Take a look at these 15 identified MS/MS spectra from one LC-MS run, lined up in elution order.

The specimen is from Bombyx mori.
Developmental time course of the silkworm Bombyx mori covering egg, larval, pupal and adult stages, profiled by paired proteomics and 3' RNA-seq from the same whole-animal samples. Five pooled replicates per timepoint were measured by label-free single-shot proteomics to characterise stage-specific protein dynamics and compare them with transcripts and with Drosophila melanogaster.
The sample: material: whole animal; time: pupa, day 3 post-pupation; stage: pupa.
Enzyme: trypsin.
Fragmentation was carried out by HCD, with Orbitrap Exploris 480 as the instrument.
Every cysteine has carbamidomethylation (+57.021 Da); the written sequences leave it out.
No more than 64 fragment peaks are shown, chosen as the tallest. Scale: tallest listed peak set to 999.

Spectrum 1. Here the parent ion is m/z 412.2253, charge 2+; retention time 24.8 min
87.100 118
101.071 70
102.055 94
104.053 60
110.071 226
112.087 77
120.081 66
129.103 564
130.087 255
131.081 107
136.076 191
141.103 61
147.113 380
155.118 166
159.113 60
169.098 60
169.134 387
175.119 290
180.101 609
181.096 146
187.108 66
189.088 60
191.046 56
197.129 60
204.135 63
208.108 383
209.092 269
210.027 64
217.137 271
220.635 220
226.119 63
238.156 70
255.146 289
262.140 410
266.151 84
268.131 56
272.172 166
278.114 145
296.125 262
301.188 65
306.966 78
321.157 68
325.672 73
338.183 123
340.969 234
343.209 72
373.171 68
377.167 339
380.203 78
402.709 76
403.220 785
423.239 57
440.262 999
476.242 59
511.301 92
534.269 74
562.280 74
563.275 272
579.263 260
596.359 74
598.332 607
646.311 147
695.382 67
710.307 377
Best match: QPSAPAPR
Reliability: 99%
Formula: C35H58N12O11 | Matched intensity: 40% | Cleavages seen: 7 of 7 | Neutral mass: 822.436 Da | Order taken from the database: none
Peak assignments: 440.262 y4, 403.220 prec-H2O++, 598.332 y6, 208.108 b2-H2O, 175.119 y1, 255.146 y2-NH3, 209.092 b2-NH3, 296.125 b3-NH3, 220.635 y4++, 272.172 y2, 511.301 y5, 266.151 internal PAP, 112.087 imm. R-NH3, 534.269 b6-H2O, 343.209 y3, 101.071 a1, 695.382 y7, 226.119 b2, 423.239 y4-NH3

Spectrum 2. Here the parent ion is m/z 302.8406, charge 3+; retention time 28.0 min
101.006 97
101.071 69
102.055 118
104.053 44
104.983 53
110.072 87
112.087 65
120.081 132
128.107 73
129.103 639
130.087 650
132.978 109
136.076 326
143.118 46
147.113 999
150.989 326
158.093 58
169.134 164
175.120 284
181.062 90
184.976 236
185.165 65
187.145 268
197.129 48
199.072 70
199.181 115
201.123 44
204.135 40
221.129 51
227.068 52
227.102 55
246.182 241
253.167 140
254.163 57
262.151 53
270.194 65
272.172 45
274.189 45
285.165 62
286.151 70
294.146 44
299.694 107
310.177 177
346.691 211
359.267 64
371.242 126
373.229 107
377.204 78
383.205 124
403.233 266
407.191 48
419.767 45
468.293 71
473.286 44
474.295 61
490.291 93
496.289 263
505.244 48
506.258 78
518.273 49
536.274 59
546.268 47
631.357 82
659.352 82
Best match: TIRPEYK
Reliability: 99%
Formula: C41H67N11O12 | Matched intensity: 52% | Cleavages seen: 6 of 6 | Neutral mass: 905.500 Da | Order taken from the database: none
Peak assignments: 147.113 y1, 130.087 y1-NH3, 129.103 y1-H2O, 136.076 imm. Y, 187.145 a2, 403.233 y6++, 496.289 internal IRPE, 346.691 y5++, 310.177 y2, 371.242 b3, 383.205 internal RPE, 102.055 imm. E, 468.293 b4, 112.087 imm. R-NH3, 536.274 y4, 197.129 b2-H2O, 546.268 internal RPEY

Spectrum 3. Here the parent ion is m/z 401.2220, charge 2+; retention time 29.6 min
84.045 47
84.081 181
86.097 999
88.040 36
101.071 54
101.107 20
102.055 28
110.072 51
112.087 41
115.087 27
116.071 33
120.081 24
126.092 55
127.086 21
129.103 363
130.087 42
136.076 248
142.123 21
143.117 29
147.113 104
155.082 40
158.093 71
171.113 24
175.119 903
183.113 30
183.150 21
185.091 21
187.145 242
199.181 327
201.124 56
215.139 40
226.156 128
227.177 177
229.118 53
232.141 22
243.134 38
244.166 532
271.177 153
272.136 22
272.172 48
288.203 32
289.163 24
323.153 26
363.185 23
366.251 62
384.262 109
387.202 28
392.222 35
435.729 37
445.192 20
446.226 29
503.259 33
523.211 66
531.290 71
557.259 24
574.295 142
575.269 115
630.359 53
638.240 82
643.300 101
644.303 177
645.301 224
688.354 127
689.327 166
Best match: ILESDPK
Reliability: 99%
Formula: C35H60N8O13 | Matched intensity: 46% | Cleavages seen: 5 of 6 | Neutral mass: 800.429 Da | Order taken from the database: S4-D5
Peak assignments: 86.097 imm. L/I, 244.166 y2, 129.103 y1-H2O, 199.181 a2, 84.081 imm. K-NH3, 227.177 b2, 226.156 y2-H2O, 688.354 y6, 575.269 y5, 147.113 y1, 84.045 imm. E-H2O, 130.087 y1-NH3, 88.040 imm. D, 446.226 y4, 102.055 imm. E, 557.259 y5-H2O, 101.107 imm. K, 445.192 internal LESD

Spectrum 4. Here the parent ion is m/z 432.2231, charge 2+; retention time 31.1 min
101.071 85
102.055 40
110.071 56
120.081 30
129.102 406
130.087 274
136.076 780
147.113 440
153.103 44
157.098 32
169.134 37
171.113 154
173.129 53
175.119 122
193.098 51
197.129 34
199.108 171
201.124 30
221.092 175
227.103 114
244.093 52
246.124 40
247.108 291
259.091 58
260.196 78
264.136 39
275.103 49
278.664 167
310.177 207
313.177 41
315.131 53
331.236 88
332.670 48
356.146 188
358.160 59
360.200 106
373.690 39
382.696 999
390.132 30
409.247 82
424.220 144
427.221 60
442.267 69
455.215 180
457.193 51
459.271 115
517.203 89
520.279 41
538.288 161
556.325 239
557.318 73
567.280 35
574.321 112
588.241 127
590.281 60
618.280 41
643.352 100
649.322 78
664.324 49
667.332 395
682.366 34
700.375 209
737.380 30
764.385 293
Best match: YGSPVNAR
Reliability: 99%
Formula: C37H58N12O12 | Matched intensity: 25% | Cleavages seen: 6 of 7 | Neutral mass: 862.432 Da | Order taken from the database: N6-A7
Peak assignments: 136.076 imm. Y, 556.325 y5, 700.375 y7, 221.092 b2, 278.664 y5++, 175.119 y1, 459.271 y4, 360.200 y3, 643.352 y6, 193.098 a2, 313.177 y6-H2O++, 682.366 y7-H2O
Apparently also in the isolation window: TPEEVYK/2 at m/z 433.22, with 147.113 y1, 199.108 b2, 310.177 y2, 409.247 y3, 457.193 b4, 538.288 y4, 667.332 y5, 764.385 y6

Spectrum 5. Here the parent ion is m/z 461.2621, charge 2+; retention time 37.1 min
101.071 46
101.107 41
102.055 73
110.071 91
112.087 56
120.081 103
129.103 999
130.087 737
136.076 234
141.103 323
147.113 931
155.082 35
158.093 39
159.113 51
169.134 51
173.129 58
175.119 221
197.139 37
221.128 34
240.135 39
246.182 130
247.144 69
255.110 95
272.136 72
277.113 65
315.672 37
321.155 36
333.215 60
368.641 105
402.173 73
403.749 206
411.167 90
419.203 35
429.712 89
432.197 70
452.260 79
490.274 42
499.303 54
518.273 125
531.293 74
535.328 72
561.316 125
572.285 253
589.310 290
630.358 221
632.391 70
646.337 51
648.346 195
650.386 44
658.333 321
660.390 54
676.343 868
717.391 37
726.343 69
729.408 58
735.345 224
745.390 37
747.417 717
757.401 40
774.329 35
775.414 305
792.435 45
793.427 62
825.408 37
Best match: DRFVASVK
Reliability: 99%
Formula: C41H68N12O12 | Matched intensity: 69% | Cleavages seen: 7 of 7 | Neutral mass: 920.510 Da | Order taken from the database: none
Peak assignments: 129.103 y1-H2O, 147.113 y1, 676.343 b6, 130.087 y1-NH3, 747.417 a7, 658.333 b6-H2O, 775.414 b7, 589.310 b5, 572.285 b5-NH3, 403.749 y7++, 648.346 a6, 246.182 y2, 561.316 a5, 518.273 b4, 120.081 imm. F, 255.110 b2-NH3, 452.260 prec-H2O++, 272.136 b2, 247.144 internal FV, 333.215 y3, 112.087 imm. R-NH3, 650.386 y6, 101.107 imm. K, 757.401 b7-H2O, 419.203 b3

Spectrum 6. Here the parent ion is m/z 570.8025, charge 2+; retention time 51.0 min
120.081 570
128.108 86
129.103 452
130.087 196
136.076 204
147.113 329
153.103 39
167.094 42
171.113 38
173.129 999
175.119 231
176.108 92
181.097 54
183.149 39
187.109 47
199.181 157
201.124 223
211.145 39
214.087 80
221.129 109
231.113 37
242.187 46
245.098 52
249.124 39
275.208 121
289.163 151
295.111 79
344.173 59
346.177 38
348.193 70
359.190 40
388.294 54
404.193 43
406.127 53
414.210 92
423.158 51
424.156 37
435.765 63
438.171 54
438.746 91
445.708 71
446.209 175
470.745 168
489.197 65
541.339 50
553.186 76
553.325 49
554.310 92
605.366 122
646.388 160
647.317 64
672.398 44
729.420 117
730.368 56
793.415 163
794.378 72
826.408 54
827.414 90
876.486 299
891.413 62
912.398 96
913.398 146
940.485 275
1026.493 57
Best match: SLFM(+15.99)EEIKK
Reliability: 99%
Formula: C51H85N11O16S | Matched intensity: 55% | Cleavages seen: 5 of 8 | Neutral mass: 1139.590 Da | Order taken from the database: S1-L2, M4-E6
Peak assignments: 173.129 a2, 120.081 imm. F, 129.103 y1-H2O, 147.113 y1, 876.486 y7-CH4SO, 940.485 y7, 201.124 b2, 130.087 y1-NH3, 470.745 y7++, 793.415 y6, 275.208 y2, 729.420 y6-CH4SO, 438.746 y7-CH4SO++, 295.111 internal FM(+15.99), 348.193 b3, 388.294 y3, 406.127 internal M(+15.99)EE, 242.187 internal IK, 424.156 internal FM(+15.99)E

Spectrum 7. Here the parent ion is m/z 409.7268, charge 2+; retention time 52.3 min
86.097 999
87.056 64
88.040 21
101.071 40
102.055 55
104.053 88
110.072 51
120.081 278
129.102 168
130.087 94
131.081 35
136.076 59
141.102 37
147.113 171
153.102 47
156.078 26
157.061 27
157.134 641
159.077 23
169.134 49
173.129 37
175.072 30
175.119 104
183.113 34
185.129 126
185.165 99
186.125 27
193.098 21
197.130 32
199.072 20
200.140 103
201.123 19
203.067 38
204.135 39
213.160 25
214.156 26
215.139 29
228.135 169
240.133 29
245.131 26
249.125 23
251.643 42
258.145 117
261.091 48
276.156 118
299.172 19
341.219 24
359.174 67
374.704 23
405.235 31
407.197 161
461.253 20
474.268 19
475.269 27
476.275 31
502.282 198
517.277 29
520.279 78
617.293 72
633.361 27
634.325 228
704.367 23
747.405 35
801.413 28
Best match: ALNLMEK
Reliability: 99%
Formula: C35H63N9O11S | Matched intensity: 67% | Cleavages seen: 6 of 6 | Neutral mass: 817.439 Da | Order taken from the database: none
Peak assignments: 86.097 imm. L/I, 157.134 a2, 634.325 y5, 147.113 y1, 228.135 internal LN, 129.102 y1-H2O, 407.197 y3, 185.129 b2, 276.156 y2, 258.145 y2-H2O, 200.140 internal LN-CO, 130.087 y1-NH3, 104.053 imm. M, 520.279 y4, 617.293 y5-NH3, 359.174 internal NLM, 87.056 imm. N, 102.055 imm. E, 261.091 internal ME, 747.405 y6, 245.131 internal LM, 341.219 internal LNL, 299.172 b3

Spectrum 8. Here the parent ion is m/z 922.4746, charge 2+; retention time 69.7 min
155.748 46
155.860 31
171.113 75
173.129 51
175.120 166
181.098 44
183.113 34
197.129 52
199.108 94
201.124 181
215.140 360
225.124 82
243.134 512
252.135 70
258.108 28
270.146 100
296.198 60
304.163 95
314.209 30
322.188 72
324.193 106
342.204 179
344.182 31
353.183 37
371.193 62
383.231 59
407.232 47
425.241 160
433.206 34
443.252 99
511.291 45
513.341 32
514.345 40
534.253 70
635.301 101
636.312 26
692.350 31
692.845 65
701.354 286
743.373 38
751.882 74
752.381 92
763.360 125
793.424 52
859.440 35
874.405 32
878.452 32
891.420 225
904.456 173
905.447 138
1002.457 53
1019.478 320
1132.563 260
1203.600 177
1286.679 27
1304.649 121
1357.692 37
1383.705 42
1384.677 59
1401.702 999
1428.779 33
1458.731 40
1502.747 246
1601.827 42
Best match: ELVTPTALQQQTTEER
Reliability: 99%
Formula: C77H130N22O30 | Matched intensity: 84% | Cleavages seen: 14 of 15 | Neutral mass: 1842.935 Da | Order taken from the database: E1-L2
Peak assignments: 1401.702 y12, 243.134 b2, 215.140 a2, 1019.478 y8, 701.354 y12++, 1132.563 y9, 1502.747 y13, 891.420 y7, 201.124 internal VT, 342.204 b3, 1203.600 y10, 175.120 y1, 425.241 b4-H2O, 763.360 y6, 1304.649 y11, 324.193 b3-H2O, 635.301 y5, 270.146 internal PTA, 443.252 b4, 304.163 y2, 199.108 internal TP, 752.381 y13++ isotope, 225.124 b2-H2O, 171.113 internal TP-CO, 751.882 y13++, 534.253 y4, 252.135 internal PTA-H2O, 692.845 y12-NH3++, 371.193 internal TPTA, 1384.677 y12-NH3, 383.231 internal PTAL, 1002.457 y8-NH3, 173.129 internal VT-CO, 511.291 internal PTALQ, 181.098 internal TP-H2O, 1601.827 y14, 433.206 y3, 183.113 internal VT-H2O, 692.350 y12-H2O++, 314.209 a3

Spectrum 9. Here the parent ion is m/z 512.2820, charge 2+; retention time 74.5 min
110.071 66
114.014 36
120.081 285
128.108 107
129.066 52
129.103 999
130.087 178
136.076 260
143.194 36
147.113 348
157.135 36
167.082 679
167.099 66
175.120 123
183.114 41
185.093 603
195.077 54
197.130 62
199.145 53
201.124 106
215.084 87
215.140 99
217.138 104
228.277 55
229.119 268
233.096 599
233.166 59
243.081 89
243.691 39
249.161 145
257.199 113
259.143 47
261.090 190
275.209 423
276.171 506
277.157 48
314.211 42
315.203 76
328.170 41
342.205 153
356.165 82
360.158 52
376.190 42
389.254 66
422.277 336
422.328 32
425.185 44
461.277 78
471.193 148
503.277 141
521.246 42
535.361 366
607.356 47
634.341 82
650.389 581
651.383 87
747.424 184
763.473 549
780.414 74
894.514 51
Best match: EMLDIFKK
Reliability: 99%
Formula: C47H78N10O13S | Matched intensity: 64% | Cleavages seen: 7 of 7 | Neutral mass: 1022.549 Da | Order taken from the database: none
Peak assignments: 129.103 y1-H2O, 233.096 a2, 650.389 y5, 763.473 y6, 276.171 internal FK, 275.209 y2, 535.361 y4, 147.113 y1, 422.277 y3, 120.081 imm. F, 229.119 internal LD, 261.090 b2, 130.087 y1-NH3, 342.205 internal LDI, 471.193 b4-H2O, 503.277 prec-H2O++, 257.199 y2-H2O, 201.124 internal LD-CO, 243.081 b2-H2O, 356.165 b3-H2O, 389.254 internal IFK, 360.158 internal MLD, 894.514 y7, 376.190 internal DIF

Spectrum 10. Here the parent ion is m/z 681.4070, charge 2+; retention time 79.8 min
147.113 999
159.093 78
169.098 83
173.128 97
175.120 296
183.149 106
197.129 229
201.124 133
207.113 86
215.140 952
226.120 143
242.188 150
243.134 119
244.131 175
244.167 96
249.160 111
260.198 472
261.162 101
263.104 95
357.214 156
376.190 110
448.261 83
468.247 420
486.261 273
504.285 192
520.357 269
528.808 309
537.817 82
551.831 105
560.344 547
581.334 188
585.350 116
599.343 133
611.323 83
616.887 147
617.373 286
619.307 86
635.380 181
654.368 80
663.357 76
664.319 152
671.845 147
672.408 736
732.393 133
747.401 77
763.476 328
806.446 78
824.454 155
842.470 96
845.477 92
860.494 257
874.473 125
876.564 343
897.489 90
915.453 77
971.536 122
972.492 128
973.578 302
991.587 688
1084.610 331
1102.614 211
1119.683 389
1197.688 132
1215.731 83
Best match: EIKDIKDFLIK
Reliability: 99%
Formula: C64H108N14O18 | Matched intensity: 73% | Cleavages seen: 9 of 10 | Neutral mass: 1360.799 Da | Order taken from the database: F8-L9
Peak assignments: 147.113 y1, 215.140 a2, 672.408 prec-H2O++, 991.587 y8, 560.344 y9++, 260.198 y2, 468.247 b4-H2O, 1119.683 y9, 876.564 y7, 1084.610 b9-H2O, 763.476 y6, 973.578 y8-H2O, 617.373 y5-H2O, 486.261 b4, 520.357 y4, 1102.614 b9, 504.285 internal IKDF, 581.334 b5-H2O, 635.380 y5, 244.131 internal KD, 357.214 internal IKD, 824.454 b7-H2O, 242.188 y2-H2O, 616.887 y10++, 599.343 b5, 1197.688 b10-H2O, 971.536 b8-H2O, 243.134 b2, 376.190 internal DFL, 551.831 y9-NH3++, 261.162 internal FL, 842.470 b7, 263.104 internal DF, 1215.731 y10-NH3

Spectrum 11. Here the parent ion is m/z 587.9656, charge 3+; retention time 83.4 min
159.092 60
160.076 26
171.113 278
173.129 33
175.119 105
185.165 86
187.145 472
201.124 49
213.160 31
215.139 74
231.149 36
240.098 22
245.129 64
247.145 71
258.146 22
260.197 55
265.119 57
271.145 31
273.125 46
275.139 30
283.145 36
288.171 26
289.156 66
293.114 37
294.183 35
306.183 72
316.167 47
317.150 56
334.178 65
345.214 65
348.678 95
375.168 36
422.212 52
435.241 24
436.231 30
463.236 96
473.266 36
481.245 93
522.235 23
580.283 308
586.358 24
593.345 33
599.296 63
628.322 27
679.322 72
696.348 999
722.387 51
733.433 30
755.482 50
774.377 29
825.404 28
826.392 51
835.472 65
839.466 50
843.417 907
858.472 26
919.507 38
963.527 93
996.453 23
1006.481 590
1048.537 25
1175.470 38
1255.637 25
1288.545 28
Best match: TIYEGDLMHEEAILK
Reliability: 90%
Formula: C78H124N18O26S | Matched intensity: 12% | Cleavages seen: 5 of 14 | Neutral mass: 1760.875 Da | Order taken from the database: T1-I2, Y3-E4, G5-M8, H9-A12, L14-K15
Peak assignments: 187.145 y3++, 215.139 b2, 260.197 y2, 839.466 y7, 774.377 y13++, 628.322 y11++, 1255.637 y11

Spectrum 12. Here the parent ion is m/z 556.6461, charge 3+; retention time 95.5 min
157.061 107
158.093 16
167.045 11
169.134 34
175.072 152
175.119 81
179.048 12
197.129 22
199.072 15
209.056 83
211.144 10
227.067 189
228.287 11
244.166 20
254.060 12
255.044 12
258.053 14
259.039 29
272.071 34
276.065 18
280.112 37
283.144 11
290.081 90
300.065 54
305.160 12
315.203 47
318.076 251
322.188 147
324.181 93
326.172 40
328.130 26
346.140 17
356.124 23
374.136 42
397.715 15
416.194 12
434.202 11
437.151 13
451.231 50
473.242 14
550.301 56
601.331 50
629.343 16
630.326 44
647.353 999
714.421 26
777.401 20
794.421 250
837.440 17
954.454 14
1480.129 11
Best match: LPLIDESSVLGTQAPK
Reliability: 90%
Formula: C74H126N18O25 | Matched intensity: 5% | Cleavages seen: 5 of 15 | Neutral mass: 1666.916 Da | Order taken from the database: L1-P2, L3-V9, G11-Q13, P15-K16
Peak assignments: 601.331 y6, 315.203 y3, 714.421 y7, 244.166 y2, 837.440 b8-H2O, 211.144 b2

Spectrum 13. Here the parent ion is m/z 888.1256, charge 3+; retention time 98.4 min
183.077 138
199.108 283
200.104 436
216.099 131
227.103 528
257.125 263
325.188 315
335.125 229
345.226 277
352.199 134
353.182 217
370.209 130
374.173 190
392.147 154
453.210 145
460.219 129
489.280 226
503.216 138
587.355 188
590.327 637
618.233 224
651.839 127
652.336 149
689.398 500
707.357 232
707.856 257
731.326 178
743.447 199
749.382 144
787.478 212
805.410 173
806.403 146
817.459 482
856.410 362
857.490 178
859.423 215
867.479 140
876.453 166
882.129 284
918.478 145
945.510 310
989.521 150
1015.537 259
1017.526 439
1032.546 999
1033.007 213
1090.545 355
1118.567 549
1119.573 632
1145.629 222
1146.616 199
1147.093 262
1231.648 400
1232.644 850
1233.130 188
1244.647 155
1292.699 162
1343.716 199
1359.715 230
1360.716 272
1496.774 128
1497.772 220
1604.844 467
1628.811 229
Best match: AGAPEFEDLKPSQFISQQVTSINR
Reliability: 90%
Formula: C117H184N32O39 | Matched intensity: 33% | Cleavages seen: 10 of 23 | Neutral mass: 2661.355 Da | Order taken from the database: A1-A3, P4-K10, P11-Q13, S21-R24
Peak assignments: 1032.546 y9, 590.327 y5, 689.398 y6, 817.459 y7, 1604.844 y14, 200.104 b3, 945.510 y8, 882.129 prec-H2O+++, 489.280 y4, 1145.629 y10, 859.423 b16++, 374.173 internal PEF, 731.326 internal PEFEDL, 1292.699 y11, 392.147 internal FED, 503.216 internal PEFE, 460.219 internal PSQF

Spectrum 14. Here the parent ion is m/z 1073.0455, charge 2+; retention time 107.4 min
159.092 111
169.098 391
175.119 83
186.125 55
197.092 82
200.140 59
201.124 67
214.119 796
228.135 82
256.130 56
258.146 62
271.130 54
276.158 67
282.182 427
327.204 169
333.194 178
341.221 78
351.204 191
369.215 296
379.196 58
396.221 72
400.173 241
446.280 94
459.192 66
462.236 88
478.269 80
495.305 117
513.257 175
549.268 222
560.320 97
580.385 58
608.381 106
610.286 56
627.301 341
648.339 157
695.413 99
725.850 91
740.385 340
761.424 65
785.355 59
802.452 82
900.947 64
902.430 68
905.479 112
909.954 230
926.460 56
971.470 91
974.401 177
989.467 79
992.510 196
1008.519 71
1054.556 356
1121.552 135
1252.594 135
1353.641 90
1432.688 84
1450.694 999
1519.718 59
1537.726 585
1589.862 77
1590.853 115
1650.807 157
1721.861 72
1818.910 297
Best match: VNLPALSPTMESGSIVSWEK
Reliability: 99%
Formula: C95H153N23O31S | Matched intensity: 67% | Cleavages seen: 16 of 19 | Neutral mass: 2144.076 Da | Order taken from the database: V1-N2, G13-S14, E19-K20
Peak assignments: 1450.694 y13, 214.119 b2, 1537.726 y14, 282.182 internal LPA, 169.098 internal PA, 1818.910 y17, 369.215 internal PALS, 909.954 y17++, 549.268 y4, 992.510 y9, 327.204 b3, 648.339 y5, 1650.807 y15, 1121.552 y10, 1252.594 y11, 905.479 y8, 159.092 imm. W, 608.381 b6, 695.413 b7, 725.850 y13++, 1353.641 y12, 462.236 y3, 1432.688 y13-H2O, 228.135 internal NL, 197.092 b2-NH3, 478.269 b5-NH3, 1721.861 y16, 201.124 internal LS, 276.158 y2, 459.192 internal PTME, 761.424 y6, 900.947 y17-H2O++, 258.146 y2-H2O, 1519.718 y14-H2O, 200.140 internal NL-CO, 580.385 a6, 186.125 a2

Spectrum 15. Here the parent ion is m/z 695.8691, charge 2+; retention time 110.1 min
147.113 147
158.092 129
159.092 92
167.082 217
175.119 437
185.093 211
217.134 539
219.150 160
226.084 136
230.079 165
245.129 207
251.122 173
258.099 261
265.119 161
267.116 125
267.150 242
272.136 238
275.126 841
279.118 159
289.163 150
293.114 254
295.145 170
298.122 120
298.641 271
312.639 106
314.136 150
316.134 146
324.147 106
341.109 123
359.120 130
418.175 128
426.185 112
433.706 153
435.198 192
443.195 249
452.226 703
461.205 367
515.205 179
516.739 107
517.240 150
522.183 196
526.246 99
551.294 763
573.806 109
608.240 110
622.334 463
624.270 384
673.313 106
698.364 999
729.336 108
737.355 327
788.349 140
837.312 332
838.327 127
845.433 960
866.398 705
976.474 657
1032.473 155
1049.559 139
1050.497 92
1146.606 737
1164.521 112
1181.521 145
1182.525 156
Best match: FPPGELFEDVLK
Reliability: 90%
Formula: C67H99N13O19 | Matched intensity: 15% | Cleavages seen: 5 of 11 | Neutral mass: 1389.724 Da | Order taken from the database: G4-D9, V10-L11
Peak assignments: 1146.606 y10, 217.134 a2, 622.334 y11++, 245.129 b2, 1032.473 b9, 147.113 y1, 1049.559 y9, 573.806 y10++